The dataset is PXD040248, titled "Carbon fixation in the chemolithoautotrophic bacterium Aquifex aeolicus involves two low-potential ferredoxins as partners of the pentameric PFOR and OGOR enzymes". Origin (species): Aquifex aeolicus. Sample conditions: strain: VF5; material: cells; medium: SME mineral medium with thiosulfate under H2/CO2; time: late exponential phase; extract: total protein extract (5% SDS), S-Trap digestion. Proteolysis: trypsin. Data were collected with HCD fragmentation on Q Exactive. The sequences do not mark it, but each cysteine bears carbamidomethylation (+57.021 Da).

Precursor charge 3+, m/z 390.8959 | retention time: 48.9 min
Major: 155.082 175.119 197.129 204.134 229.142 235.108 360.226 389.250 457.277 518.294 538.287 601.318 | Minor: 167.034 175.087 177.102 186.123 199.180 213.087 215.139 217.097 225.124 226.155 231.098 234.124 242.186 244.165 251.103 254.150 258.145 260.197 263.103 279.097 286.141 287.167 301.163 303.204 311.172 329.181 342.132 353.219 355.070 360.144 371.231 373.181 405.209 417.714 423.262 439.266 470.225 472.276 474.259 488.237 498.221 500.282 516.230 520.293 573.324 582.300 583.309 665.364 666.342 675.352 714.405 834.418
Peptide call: IKETELPGVGK
Estimated confidence: near certain
Formula: C52H91N13O17 | Calculated monoisotopic mass: 1169.6656 Da | Precursor mass error: +0.2 ppm | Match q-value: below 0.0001
Peak assignments: 457.277 -> y5; 229.142 -> y5^2; 360.226 -> y4; 204.134 -> y2; 601.318 -> b5; 254.150 -> internal PGV; 311.172 -> internal PGVG; 488.237 -> internal KETE; 583.309 -> b5-18; 303.204 -> y3; 242.186 -> b2; 371.231 -> b3; 186.123 -> y2-18; 573.324 -> a5; 520.293 -> y10-18^2; 714.405 -> b6; 472.276 -> b4; 353.219 -> b3-18; 301.163 -> b5^2